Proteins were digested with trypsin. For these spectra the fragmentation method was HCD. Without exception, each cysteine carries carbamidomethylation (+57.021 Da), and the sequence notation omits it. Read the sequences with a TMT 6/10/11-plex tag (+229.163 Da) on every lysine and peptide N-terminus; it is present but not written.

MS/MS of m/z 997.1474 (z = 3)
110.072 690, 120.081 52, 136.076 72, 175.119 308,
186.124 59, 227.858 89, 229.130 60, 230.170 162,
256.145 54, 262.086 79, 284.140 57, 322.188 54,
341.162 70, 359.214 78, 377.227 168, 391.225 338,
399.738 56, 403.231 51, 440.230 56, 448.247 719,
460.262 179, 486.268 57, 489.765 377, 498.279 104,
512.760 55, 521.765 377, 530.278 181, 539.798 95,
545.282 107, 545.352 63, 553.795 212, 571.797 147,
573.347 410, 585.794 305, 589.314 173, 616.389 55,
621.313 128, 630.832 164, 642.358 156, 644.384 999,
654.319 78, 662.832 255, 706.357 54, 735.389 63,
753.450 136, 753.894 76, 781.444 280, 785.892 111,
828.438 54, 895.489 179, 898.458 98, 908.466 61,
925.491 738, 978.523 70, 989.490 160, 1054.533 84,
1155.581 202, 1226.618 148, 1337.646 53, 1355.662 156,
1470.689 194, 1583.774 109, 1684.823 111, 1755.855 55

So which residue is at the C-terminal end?
Arginine (R)

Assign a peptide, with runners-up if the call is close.
ETLAHNM(+15.99)QATLDEATEPWGVM(+15.99)VER
Confidence: confident, 99%

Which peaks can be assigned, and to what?
110.072: immonium H, 175.119: y1, 230.170: whole tag, 256.145: internal-PW-CO, 262.086: internal-NM(+15.99), 284.140: internal-PW, 322.188: internal-LAH, 341.162: internal-PWG, 359.214: b1, 391.225: b5^2, 403.231: y3, 440.230: internal-PWGV, 448.247: b6^2, 460.262: b2, 486.268: y4-CH4SO, 512.760: b7-H2O^2, 521.765: b7^2, 545.352: a3, 573.347: b3, 585.794: b8^2, 616.389: a4, 621.313: b9^2, 642.358: y6-CH4SO, 644.384: b4, 662.832: b10-H2O^2, 706.357: y6, 753.450: a5, 781.444: b5, 785.892: b12^2, 828.438: y7-CH4SO, 895.489: b6, 925.491: y8-CH4SO, 978.523: b7-CH4SO, 989.490: y8, 1054.533: y9-CH4SO, 1155.581: y10-CH4SO, 1226.618: y11-CH4SO, 1355.662: y12-CH4SO, 1470.689: y13-CH4SO, 1583.774: y14-CH4SO, 1684.823: y15-CH4SO, 1755.855: y16-CH4SO

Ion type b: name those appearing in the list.
b1, b2, b3, b4, b5, b6, b7, b8, b9 and b12.

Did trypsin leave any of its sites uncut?
There are none.